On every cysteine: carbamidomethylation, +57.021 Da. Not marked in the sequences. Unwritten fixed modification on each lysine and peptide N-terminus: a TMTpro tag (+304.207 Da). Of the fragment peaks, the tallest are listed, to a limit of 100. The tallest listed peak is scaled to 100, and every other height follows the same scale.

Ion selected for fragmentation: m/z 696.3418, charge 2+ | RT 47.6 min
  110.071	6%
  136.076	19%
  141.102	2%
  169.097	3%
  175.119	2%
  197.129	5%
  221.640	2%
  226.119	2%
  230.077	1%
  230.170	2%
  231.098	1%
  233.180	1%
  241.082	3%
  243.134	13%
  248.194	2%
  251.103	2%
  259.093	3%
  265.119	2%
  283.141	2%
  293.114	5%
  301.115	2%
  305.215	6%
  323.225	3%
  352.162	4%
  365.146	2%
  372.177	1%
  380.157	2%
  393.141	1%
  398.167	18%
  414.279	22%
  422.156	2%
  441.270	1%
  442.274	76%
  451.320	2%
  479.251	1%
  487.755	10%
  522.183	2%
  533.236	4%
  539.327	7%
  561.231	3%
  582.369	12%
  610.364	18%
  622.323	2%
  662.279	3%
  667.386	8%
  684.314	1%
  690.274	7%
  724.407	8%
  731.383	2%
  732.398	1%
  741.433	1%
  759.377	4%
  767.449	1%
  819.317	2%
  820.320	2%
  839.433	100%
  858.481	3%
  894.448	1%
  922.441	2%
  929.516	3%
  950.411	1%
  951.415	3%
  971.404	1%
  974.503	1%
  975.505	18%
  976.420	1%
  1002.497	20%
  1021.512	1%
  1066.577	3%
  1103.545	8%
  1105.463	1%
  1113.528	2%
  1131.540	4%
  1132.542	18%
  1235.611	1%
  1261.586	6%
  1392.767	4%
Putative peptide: HPAGGDYEEL
Match confidence: very strong
Runners-up: none found
Formula: C55[13C]7H91N13[15N]2O21
Theoretical neutral mass: 1390.6689 Da
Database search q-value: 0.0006
Source protein: Rab-like protein 6 (Rabl6, A6JT87)
Residues: 722-731
Precursor neutral mass: 1390.669 Da
Ion assignments: 110.071 is imm H, 136.076 is imm Y, 141.102 is internal PA-CO, 169.097 is internal PA, 226.119 is internal PAG, 230.077 is internal GGD, 231.098 is internal EE-CO, 241.082 is internal EE-H2O, 243.134 is y2-H2O+, 259.093 is internal EE, 265.119 is internal YE-CO, 283.141 is internal PAGG, 293.114 is internal YE, 301.115 is internal AGGD, 305.215 is whole tag, 372.177 is y3-H2O+, 393.141 is internal GGDY, 398.167 is internal PAGGD, 414.279 is a1+, 422.156 is internal YEE, 442.274 is b1+, 539.327 is b2+, 561.231 is internal PAGGDY, 582.369 is a3+, 610.364 is b3+, 667.386 is b4+, 724.407 is b5+, 839.433 is b6+, 950.411 is y9+, 974.503 is a7+, 1002.497 is b7+, 1103.545 is a8+, 1113.528 is b8-H2O+, 1131.540 is b8+

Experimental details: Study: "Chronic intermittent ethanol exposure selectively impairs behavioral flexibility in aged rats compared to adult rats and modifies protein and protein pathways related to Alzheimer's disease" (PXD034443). The sample under study is from Rattus norvegicus. Sample details: material: hippocampus; time: young adult (8 weeks old at start); tmt mix: ethanol gavage and water gavage rats; fraction: 4. Proteolytic enzyme: trypsin. Acquisition instrument: Q Exactive HF.